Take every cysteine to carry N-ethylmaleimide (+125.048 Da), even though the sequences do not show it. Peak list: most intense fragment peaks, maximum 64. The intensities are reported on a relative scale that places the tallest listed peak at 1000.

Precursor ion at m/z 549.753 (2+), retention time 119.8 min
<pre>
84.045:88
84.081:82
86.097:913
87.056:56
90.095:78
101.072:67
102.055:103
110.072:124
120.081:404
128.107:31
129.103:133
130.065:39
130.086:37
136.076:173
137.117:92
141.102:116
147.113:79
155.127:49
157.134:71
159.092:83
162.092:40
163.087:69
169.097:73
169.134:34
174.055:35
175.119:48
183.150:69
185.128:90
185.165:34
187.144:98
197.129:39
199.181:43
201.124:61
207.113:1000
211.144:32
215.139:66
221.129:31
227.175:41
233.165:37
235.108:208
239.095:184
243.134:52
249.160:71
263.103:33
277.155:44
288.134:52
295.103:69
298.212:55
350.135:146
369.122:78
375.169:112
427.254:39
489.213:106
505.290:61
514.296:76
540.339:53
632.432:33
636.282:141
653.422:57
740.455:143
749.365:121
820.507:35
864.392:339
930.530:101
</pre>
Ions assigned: 147.113 -> y1 +K, 375.169 -> y2 +C, 489.213 -> y3 +N, 636.282 -> y4 +F, 749.365 -> y5 +L, 864.392 -> y6 +D, 235.108 -> b2 +SF, 350.135 -> b3 +D, 129.103 -> y1-H2O, 130.086 -> y1-NH3, 207.113 -> a2, 263.103 -> int FD, 84.081 -> immonium K-NH3, 86.097 -> immonium L/I, 87.056 -> immonium N, 120.081 -> immonium F
Candidate: SFDLFNCK
Match confidence: very strong
Mods: only the fixed ones | Molecular formula: C50H71N11O15S | Calculated monoisotopic mass: 1097.4852 Da | Backbone bonds with an ion: 6 of 7 | Protein's organism: Drosophila melanogaster | Observed mass: 1097.491 Da

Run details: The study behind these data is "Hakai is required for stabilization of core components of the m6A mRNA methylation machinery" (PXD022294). This one is from Drosophila melanogaster. Proteins were subjected to digestion with trypsin. The spectra come from Q Exactive Plus, and fragmentation was by HCD.